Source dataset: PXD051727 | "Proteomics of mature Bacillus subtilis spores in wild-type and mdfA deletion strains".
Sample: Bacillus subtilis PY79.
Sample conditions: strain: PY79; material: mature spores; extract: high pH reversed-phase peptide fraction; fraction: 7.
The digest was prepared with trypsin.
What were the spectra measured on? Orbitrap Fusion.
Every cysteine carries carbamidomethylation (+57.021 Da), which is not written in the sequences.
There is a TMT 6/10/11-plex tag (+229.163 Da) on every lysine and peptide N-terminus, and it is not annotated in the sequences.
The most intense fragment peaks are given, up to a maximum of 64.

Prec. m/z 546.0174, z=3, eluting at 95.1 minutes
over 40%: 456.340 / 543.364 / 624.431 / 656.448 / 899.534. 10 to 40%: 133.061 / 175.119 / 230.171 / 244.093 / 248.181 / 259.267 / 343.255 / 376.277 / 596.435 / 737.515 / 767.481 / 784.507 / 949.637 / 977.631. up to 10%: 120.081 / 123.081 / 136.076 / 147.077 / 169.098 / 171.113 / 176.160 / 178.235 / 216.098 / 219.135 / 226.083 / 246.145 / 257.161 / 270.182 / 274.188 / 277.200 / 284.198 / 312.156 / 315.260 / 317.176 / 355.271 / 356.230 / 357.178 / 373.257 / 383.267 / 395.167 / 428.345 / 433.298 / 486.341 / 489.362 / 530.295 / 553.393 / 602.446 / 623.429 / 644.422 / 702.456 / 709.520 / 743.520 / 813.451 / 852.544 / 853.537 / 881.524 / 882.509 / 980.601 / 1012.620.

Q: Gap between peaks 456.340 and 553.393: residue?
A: The spacing of 97.053 matches proline (P), whose residue mass is 97.053.

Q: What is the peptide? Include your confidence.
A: IIPAIN[Deamidated]QLGLVVR, near certain

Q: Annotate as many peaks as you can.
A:
| m/z | ion |
|---|---|
| 175.12 | y1 |
| 274.19 | y2 |
| 373.26 | y3 |
| 486.34 | y4 |
| 543.36 | y5 |
| 656.45 | y6 |
| 784.51 | y7 |
| 899.53 | y8 |
| 1012.62 | y9 |
| 343.26 | b1 |
| 456.34 | b2 |
| 553.39 | b3 |
| 624.43 | b4 |
| 737.52 | b5 |
| 852.54 | b6 |
| 980.60 | b7 |
| 257.16 | y2-17 |
| 356.23 | y3-17 |
| 767.48 | y7-17 |
| 882.51 | y8-17 |
| 315.26 | a1 |
| 428.35 | a2 |
| 596.44 | a4 |
| 709.52 | a5 |
| 169.10 | PA internal |
| 171.11 | LG internal |
| 216.10 | N[Deamidated]Q-28 internal |
| 244.09 | N[Deamidated]Q internal |
| 270.18 | GLV internal |
| 284.20 | LGL internal |
| 357.18 | IN[Deamidated]Q internal |
| 383.27 | LGLV internal |
| 230.17 | intact tag |

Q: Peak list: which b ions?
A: b1, b2, b3, b4, b5, b6 and b7.

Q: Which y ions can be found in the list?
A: y1, y2, y3, y4, y5, y6, y7, y8 and y9.